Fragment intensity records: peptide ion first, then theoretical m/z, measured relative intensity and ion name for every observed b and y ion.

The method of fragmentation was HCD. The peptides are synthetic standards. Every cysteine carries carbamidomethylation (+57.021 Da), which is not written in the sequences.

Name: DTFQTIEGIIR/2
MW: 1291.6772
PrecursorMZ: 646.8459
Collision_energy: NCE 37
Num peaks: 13
175.1190 32 y1
217.0819 15 b2
288.2030 11 y2
364.1503 3 b3
401.2871 4 y3
458.3085 45 y4
492.2089 2 b4
587.3511 49 y5
593.2566 2 b5
700.4352 46 y6
801.4828 100 y7
929.5414 41 y8
1076.6099 16 y9

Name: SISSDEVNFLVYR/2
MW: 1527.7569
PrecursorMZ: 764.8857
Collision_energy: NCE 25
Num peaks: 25
175.1190 9 y1
201.1234 56 b2
288.1554 21 b3
338.1823 51 y2
375.1874 1 b4
437.2507 36 y3
490.2144 9 b5
550.3348 27 y4
577.7957 2 y9 2+
619.2570 5 b6
621.3117 1 y10 2+
664.8277 17 y11 2+
697.4032 22 y5
718.3254 5 b7
721.3698 3 y12 2+
811.4461 71 y6
832.3683 2 b8
910.5145 43 y7
979.4367 5 b9
1039.5571 25 y8
1092.5208 2 b10
1154.5841 28 y9
1191.5892 3 b11
1241.6161 31 y10
1328.6481 100 y11

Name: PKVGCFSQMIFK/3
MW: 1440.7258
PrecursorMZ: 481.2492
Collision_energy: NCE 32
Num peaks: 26
147.1128 50 y1
226.1550 26 b2
271.6414 3 b5 2+
294.1812 100 y2
325.2234 8 b3
345.1756 7 b6 2+
377.2018 1 y6 2+
382.2449 3 b4
388.6916 6 b7 2+
407.2653 38 y3
452.7209 11 b8 2+
518.2411 4 b9 2+
530.7513 1 y8 2+
538.3058 56 y4
542.2755 14 b5
666.3643 35 y5
672.8438 9 y11 2+
689.3439 11 b6
753.3964 64 y6
776.3760 8 b7
900.4648 13 y7
904.4346 13 b8
1035.4750 13 b9
1117.5168 5 y9
1148.5591 2 b10
1216.5853 1 y10

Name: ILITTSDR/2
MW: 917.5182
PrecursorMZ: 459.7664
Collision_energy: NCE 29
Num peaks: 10
175.1190 13 y1
227.1754 46 b2
290.1459 1 y2
340.2595 2 b3
346.6823 1 y6 2+
377.1779 3 y3
478.2256 16 y4
579.2733 62 y5
692.3574 100 y6
805.4414 19 y7

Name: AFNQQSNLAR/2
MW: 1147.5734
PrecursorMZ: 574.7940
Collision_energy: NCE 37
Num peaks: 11
175.1190 40 y1
219.1128 37 b2
246.1561 30 y2
333.1557 10 b3
359.2401 16 y3
461.2143 5 b4
473.2831 22 y4
560.3151 100 y5
688.3737 85 y6
816.4323 48 y7
930.4752 65 y8

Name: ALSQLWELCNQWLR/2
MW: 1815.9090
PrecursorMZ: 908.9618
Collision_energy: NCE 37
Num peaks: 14
175.1190 52 y1
185.1284 58 b2
288.2030 17 y2
400.2191 8 b4
474.2823 19 y3
513.3031 6 b5
602.3409 6 y4
716.3839 16 y5
876.4145 46 y6
989.4985 57 y7
1118.5411 82 y8
1304.6205 100 y9
1417.7045 20 y10
1632.7952 6 y12

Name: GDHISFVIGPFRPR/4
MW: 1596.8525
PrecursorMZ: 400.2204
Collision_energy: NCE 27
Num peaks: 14
175.1190 1 y1
272.1717 3 y2
310.1146 5 b3
336.7007 10 y5 2+
365.2114 45 y6 2+
421.7534 100 y7 2+
423.1987 4 b4
471.2876 21 y8 2+
510.2307 5 b5
544.8218 2 y9 2+
657.2991 11 b6
712.3777 4 b13 2+
729.4155 3 y6
756.3675 6 b7